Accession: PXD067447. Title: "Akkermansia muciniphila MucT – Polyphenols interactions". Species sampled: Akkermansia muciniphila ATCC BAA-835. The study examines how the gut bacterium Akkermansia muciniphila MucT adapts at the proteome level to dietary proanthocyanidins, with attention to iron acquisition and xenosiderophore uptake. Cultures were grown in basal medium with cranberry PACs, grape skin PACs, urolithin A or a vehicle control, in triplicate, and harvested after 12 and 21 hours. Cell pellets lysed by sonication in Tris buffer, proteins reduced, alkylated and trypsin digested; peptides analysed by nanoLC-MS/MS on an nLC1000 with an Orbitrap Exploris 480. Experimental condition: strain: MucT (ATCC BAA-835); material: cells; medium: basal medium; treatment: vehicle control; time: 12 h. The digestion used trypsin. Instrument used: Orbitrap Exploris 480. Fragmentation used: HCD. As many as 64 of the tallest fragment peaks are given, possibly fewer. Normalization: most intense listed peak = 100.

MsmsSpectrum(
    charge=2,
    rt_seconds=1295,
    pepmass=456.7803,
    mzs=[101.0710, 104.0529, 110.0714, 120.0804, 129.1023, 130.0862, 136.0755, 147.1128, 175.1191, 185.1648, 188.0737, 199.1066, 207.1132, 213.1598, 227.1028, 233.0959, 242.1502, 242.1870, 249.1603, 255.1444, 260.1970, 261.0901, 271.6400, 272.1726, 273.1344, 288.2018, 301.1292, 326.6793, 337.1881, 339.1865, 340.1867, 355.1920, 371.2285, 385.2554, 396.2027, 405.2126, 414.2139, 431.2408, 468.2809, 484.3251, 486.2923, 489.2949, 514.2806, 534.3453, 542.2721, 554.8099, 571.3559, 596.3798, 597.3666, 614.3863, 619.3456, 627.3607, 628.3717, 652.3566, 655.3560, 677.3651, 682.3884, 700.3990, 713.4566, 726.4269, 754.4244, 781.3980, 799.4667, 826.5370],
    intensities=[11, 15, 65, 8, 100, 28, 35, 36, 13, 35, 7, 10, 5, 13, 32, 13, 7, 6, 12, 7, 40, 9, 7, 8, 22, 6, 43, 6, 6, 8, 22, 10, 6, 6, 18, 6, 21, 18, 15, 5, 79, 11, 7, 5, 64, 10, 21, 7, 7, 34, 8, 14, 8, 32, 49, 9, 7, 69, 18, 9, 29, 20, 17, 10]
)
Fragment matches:
- 175.1191: y1
- 185.1648: a2
- 213.1598: b2
- 255.1444: y2-NH3
- 272.1726: y2
- 385.2554: y3
- 484.3251: y4
- 571.3559: y5
- 682.3884: y6-H2O
- 700.3990: y6
- 799.4667: y7
Candidates:
- IVESVLPR, 0.99
Modifications: none
Precursor mass error: +2.2 ppm
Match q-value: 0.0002
Protein's organism: Akkermansia muciniphila
Order taken from the database: none
Probable co-eluting peptide: HYLQLVKPELK/3 at m/z 456.61, with y1 147.1128, y2 260.1970, b2 301.1292, b3 414.2139, y4 486.2923, b4 542.2721, y5 614.3863, b5 655.3560, y6 713.4566, b6 754.4244, y7 826.5370